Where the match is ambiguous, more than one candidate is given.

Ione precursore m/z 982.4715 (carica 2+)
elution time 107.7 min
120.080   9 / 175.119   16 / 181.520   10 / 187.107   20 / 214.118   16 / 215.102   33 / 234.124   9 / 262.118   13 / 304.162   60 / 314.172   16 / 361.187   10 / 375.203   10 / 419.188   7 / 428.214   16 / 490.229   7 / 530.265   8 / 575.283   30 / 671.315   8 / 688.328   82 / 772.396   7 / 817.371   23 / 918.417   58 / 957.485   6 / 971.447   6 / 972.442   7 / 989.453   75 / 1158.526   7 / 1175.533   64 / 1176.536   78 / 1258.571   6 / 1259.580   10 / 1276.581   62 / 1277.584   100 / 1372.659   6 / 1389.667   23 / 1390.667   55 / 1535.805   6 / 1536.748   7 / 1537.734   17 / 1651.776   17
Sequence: DVVNFLTWATEPTADER
Confidence: 99%
Modified residues: none; Molecular formula: C87H130N22O30; Calculated monoisotopic mass: 1962.9323 Da; Precursor error: -2.0 ppm; Intensity explained: 75%; Cleavages seen: 14 of 16; Source protein: Cytochrome c1, heme protein (TGME49_246540, A0A125YTU2); Protein positions: 340-356; Measured neutral mass: 1962.928 Da
Labelled peaks: 120.080 Imm-F, 175.119 y1, 187.107 a2, 214.118 int. VN, 215.102 b2, 234.124 int. NF-28, 262.118 int. NF, 304.162 y2, 314.172 b3, 361.187 int. VNF, 375.203 int. NFL, 419.188 y3, 428.214 b4, 490.229 y4, 575.283 b5, 688.328 y6, 817.371 y7, 918.417 y8, 957.485 b8-18, 971.447 y9-18, 972.442 y9-18 isotope, 989.453 y9, 1175.533 y10, 1176.536 y10 isotope, 1258.571 y11-18, 1276.581 y11, 1389.667 y12

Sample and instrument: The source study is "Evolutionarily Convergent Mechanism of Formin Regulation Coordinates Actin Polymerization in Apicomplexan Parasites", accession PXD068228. The analysed material came from Toxoplasma gondii ME49. Conditions of this sample: strain: ME49; extract: in-gel tryptic digest. The proteins had been digested by trypsin. Analysis was carried out on Orbitrap Eclipse.